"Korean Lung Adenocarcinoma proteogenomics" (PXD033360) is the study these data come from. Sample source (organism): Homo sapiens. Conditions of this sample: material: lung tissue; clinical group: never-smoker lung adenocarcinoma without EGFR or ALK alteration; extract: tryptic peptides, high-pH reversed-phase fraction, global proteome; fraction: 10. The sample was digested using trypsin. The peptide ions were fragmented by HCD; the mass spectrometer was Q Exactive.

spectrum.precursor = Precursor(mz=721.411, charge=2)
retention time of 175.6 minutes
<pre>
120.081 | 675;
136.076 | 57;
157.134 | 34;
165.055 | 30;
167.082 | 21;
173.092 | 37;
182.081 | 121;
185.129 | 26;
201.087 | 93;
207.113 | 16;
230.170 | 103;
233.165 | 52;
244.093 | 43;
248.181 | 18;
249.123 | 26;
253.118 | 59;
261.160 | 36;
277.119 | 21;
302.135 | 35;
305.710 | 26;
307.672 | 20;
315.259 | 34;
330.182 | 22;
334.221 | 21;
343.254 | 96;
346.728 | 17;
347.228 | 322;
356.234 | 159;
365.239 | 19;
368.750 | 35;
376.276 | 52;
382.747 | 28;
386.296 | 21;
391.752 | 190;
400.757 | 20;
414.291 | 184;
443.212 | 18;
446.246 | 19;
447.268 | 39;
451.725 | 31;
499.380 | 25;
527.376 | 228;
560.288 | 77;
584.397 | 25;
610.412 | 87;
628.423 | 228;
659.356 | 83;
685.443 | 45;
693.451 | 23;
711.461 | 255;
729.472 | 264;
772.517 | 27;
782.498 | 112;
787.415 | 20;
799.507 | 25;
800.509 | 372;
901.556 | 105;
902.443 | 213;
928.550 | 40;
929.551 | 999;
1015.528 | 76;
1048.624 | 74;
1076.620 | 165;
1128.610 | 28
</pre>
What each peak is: y1 +Y at 182.081, y2 +A at 253.118, b1 +(tmt)-L at 343.254, b2 +A at 414.291, b3 +L at 527.376, b4 +T at 628.423, b5 +T at 729.472, b6 +A at 800.509, b7 +E at 929.551, b8 +F at 1076.620, b4-H2O at 610.412, b5-H2O at 711.461, b6-H2O at 782.498, a1 at 315.259, a2 at 386.296, a3 at 499.380, a6 at 772.517, a7 at 901.556, a8 at 1048.624, int AL-CO at 157.134, int TA at 173.092, int AL at 185.129, int AE at 201.087, int FL-CO at 233.165, int EF-CO at 249.123, int FL at 261.160, int EF at 277.119, int TAE at 302.135, imm. F at 120.081, imm. Y at 136.076, cleaved tag at 230.170
Putative IDs:
1. (tmt)-LALTTAEFLAY (0.99)
Modifications: a TMT 6/10/11-plex tag on the N-terminus
Chemical formula: C66[13C]4H109N12[15N]O19
Calculated mass: 1440.8067 Da
Peptide ends: one end was not made by the enzyme